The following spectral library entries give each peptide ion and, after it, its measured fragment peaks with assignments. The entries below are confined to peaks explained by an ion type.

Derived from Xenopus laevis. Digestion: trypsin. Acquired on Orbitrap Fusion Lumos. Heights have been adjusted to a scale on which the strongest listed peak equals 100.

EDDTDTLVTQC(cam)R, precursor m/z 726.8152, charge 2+
101.071,17 Q immonium
102.055,17 a(1)
175.119,89 y(1)
217.082,72 a(2)
227.066,46 b(2)-H2O
245.076,15 b(2)
318.124,22 y(2)-NH3
335.148,33 y(2)
342.094,40 b(3)-H2O
443.142,36 b(4)-H2O
463.208,21 y(3)
564.256,100 y(4)
663.326,51 y(5)
776.408,22 y(6)
992.476,21 y(8)
Certainty: 0.99

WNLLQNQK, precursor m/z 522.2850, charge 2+
101.071,4 Q immonium
129.102,9 y(1)-H2O
130.086,4 y(1)-NH3
147.113,10 y(1)
159.091,100 W immonium
199.181,3 LL-CO internal
227.175,2 LL internal
228.135,3 NL internal
242.150,4 LQ internal
243.109,5 QN internal
258.145,5 y(2)-NH3
275.171,6 y(2)
284.103,37 b(2)-NH3
301.129,30 b(2)
341.218,2 NLL internal
372.188,4 y(3)-NH3
389.215,13 y(3)
397.186,5 b(3)-NH3
414.214,5 b(3)
499.261,3 y(4)-H2O
500.249,9 y(4)-NH3
513.773,4 prec-NH3 2+
517.273,11 y(4)
630.357,14 y(5)
743.441,14 y(6)
840.461,4 y(7)-NH3
857.483,12 y(7)
Certainty: 0.99

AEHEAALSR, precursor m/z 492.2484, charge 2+
102.054,5 E immonium
110.071,100 H immonium
112.086,3 R-NH3 immonium
158.092,6 y(1)-NH3
173.092,42 a(2)
175.118,28 y(1)
201.087,23 b(2)
239.113,13 EH-CO internal
245.124,12 y(2)-NH3
249.098,18 EH-H2O internal
262.150,10 y(2)
267.109,46 EH internal
320.135,25 b(3)-H2O
338.146,47 b(3)
375.234,11 y(3)
392.209,42 y(7) 2+
446.273,13 y(4)
447.725,7 y(8)-H2O 2+
456.730,6 y(8) 2+
467.189,13 b(4)
517.309,69 y(5)
538.225,6 b(5)
646.351,73 y(6)
783.407,21 y(7)
Certainty: 0.99

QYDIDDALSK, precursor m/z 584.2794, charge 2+
101.071,17 a(1)
129.102,33 y(1)-H2O
130.086,17 y(1)-NH3
136.075,31 Y immonium
147.113,44 y(1)
201.123,40 LS internal
216.135,19 y(2)-H2O
229.118,12 DI internal
234.144,100 y(2)
264.134,56 a(2)
274.118,17 b(2)-H2O
275.103,43 b(2)-NH3
292.129,9 b(2)
302.098,20 DDA internal
347.230,17 y(3)
389.145,13 b(3)-H2O
390.131,30 b(3)-NH3
415.181,9 IDDA internal
418.266,28 y(4)
533.291,22 y(5)
575.273,31 prec-H2O 2+
648.319,79 y(6)
732.282,15 b(6)-H2O
761.407,21 y(7)
803.321,20 b(7)-H2O
876.430,38 y(8)
Certainty: 0.99

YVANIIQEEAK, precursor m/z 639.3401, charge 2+
101.071,4 Q immonium
129.102,9 y(1)-H2O
136.076,77 Y immonium
147.113,8 y(1)
186.087,10 AN internal
200.141,5 y(2)-H2O
218.150,6 y(2)
228.134,4 NI internal
235.144,100 a(2)
263.139,37 b(2)
299.174,7 ANI internal
334.178,5 b(3)
347.193,4 y(3)
387.153,4 QEE internal
412.258,4 ANII internal
587.271,5 y(5)-NH3
604.295,5 y(5)
717.385,14 y(6)
944.498,8 y(8)
1015.542,18 y(9)
Certainty: 0.99